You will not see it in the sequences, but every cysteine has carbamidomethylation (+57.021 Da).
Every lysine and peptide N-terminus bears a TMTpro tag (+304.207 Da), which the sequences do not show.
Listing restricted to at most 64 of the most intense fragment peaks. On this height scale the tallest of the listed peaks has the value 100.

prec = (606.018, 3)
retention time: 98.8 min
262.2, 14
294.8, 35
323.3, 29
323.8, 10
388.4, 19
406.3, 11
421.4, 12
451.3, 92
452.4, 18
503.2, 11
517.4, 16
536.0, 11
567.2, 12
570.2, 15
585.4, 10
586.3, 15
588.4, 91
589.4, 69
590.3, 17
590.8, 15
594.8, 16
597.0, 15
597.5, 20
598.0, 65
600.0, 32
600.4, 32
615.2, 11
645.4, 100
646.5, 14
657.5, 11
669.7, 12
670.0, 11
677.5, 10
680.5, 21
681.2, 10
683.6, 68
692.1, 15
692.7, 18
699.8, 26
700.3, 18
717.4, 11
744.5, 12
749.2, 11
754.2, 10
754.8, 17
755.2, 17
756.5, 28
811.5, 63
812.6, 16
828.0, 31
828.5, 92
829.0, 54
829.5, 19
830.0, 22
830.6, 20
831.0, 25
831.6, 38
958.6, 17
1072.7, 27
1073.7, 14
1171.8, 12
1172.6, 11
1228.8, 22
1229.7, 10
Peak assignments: 645.4 (y(3)), 451.3 (y(1)), 588.4 (y(2)), 683.6 (b(9)(2+)), 811.5 (b(4)), 294.8 (y(2)(2+)), 600.0 (parent-H2O(3+)), 323.3 (y(3)(2+)), 1072.7 (b(6)), 699.8 (y(9)(2+)), 1228.8 (b(8)), 680.5 (b(3)), 452.4 (y(1)+i), 958.6 (b(5)), 517.4 (b(2)), 812.6 (b(4)+i), 586.3 (b(7)(2+)), 1073.7 (b(6)+i), 646.5 (y(3)+i), 1171.8 (b(7)), 744.5 (y(4)), 503.2 (y(6)(2+)), 1229.7 (b(8)+i)
Potential peptides:
* LVYMFNVGHK (99%)
Mods: only the fixed ones
Chemical formula: C73[13C]14H136N16[15N]4O19S
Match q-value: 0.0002
Protein's organism: Homo sapiens

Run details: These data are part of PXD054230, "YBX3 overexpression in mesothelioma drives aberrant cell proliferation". Biological source: Homo sapiens. The sample: material: cultured cells; extract: OOPS interface (RNA-bound proteins); mixed conditions: mesothelioma patient-derived cell lines 7T, 8T, 13T and healthy primary control cells. The digesting enzyme was trypsin. The measurements used Orbitrap Fusion Lumos as the mass spectrometer and CID for fragmentation. Fragments were measured at unit resolution, so match them within 0.5 m/z.